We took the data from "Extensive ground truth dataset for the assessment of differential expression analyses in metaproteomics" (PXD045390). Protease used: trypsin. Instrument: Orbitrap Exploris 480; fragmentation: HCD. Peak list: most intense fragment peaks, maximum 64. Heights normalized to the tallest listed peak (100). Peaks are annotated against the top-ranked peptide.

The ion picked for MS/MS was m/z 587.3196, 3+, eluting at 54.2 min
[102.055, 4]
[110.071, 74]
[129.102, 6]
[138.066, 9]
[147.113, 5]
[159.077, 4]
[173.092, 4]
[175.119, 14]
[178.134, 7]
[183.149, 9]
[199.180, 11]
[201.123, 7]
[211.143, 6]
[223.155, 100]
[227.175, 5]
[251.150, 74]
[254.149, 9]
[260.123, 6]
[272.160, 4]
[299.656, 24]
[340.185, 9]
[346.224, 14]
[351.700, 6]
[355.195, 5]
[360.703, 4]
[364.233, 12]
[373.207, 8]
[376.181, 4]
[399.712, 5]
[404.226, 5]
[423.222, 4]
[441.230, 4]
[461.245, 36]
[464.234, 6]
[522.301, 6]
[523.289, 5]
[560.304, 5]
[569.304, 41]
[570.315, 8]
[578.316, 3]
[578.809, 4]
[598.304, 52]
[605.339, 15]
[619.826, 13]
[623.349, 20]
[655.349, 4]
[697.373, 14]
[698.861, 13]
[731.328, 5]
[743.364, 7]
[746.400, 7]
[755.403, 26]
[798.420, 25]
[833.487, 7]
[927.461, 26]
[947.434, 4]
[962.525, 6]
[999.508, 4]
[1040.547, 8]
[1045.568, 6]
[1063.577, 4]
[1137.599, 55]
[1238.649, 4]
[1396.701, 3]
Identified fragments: y1 +R = 175.119 | y4 +GAT = 404.226 | y5 +G = 461.245 | y6 +H = 598.304 | y6++ = 299.656 | y7 +V = 697.373 | y8 +T = 798.420 | y8++ = 399.712 | y9 +E = 927.461 | y9++ = 464.234 | y10 +I = 1040.547 | y11 +P = 1137.599 | y11++ = 569.304 | y12 +T = 1238.649 | y12++ = 619.826 | y13++ +A = 655.349 | y14++ +S = 698.861 | y15++ +I = 755.403 | b2 +HI = 251.150 | b3 +I = 364.233 | b5 +SA = 522.301 | b6 +T = 623.349 | b7++ +P = 360.703 | b8 +I = 833.487 | b9 +E = 962.525 | b10 +T = 1063.577 | y7-H2O++ = 340.185 | y15-H2O++ = 746.400 | b3-H2O = 346.224 | b6-H2O = 605.339 | b7-H2O++ = 351.700 | b10-H2O = 1045.568 | b10-H2O++ = 523.289 | a2 = 223.155 | int SA = 159.077 | int AT = 173.092 | int PI-CO = 183.149 | int II-CO = 199.180 | int IS = 201.123 | int PI = 211.143 | int II = 227.175 | int ISA-H2O = 254.149 | int SAT = 260.123 | int ISA = 272.160 | int ISAT = 373.207 | int TPIE = 441.230 | Imm-E = 102.055 | Imm-H = 110.071
Putative peptide: HIISATPIETVHGGATR (99%)
PTMs: none
Chemical formula: C76H126N24O24
Calculated monoisotopic mass: 1758.9377 Da
Explained intensity: 91%
Bond coverage: 13 of 16
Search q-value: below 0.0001
Measured neutral mass: 1758.937 Da